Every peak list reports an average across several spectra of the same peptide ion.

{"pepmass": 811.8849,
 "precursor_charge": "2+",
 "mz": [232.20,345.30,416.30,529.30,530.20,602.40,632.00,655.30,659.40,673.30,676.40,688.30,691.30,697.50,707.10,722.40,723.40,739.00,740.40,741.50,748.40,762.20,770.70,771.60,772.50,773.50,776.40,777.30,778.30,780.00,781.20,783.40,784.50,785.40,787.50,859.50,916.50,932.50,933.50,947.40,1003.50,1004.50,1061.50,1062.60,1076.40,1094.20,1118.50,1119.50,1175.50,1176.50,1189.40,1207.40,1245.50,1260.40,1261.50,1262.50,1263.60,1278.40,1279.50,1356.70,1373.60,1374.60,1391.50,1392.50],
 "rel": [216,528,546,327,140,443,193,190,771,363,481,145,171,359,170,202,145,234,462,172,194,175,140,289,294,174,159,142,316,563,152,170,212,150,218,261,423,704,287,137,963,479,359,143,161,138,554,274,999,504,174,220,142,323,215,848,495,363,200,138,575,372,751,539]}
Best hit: AGTMSGGEQQM(ox)LAIGR
P(correct): 0.99
Modifications: oxidation on M11 | Molecular formula: C64H111N21O24S2 | Calculated mass: 1621.7552 Da | Explained intensity: 62% | Source protein: High-affinity branched-chain amino acid transport ATP-binding protein LivF (livF, P22731) | Position in protein: 135-150
Labelled peaks: 1175.50 [y11], 1262.50 [y12], 1391.50 [b14], 932.50 [y8], 1373.60 [b14-H2O], 1118.50 [y10], 416.30 [y4], 1392.50 [b14 isotope], 345.30 [y3], 1176.50 [y11 isotope], 1263.60 [y12 isotope], 676.40 [y6], 1374.60 [b14-H2O isotope], 673.30 [b8-H2O], 1278.40 [b13], 1061.50 [y9], 697.50 [y13++], 529.30 [y5], 1260.40 [b13-H2O], 933.50 [y8 isotope], 1119.50 [y10 isotope], 739.00 [y14-H2O++], 1207.40 [b12], 787.50 [y7-NH3], 232.20 [y2], 1279.50 [b13 isotope], 632.00 [y12++], 1189.40 [b12-H2O], 691.30 [b8], 1076.40 [b11-H2O], 776.40 [y15++], 1062.60 [y9 isotope], 1245.50 [y12-NH3], 530.20 [y5 isotope], 1094.20 [b11], 947.40 [b10]

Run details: Taxon: Escherichia coli. The spectra were recorded with CID fragmentation. Fragment masses are of low resolution, good to about 0.5 m/z.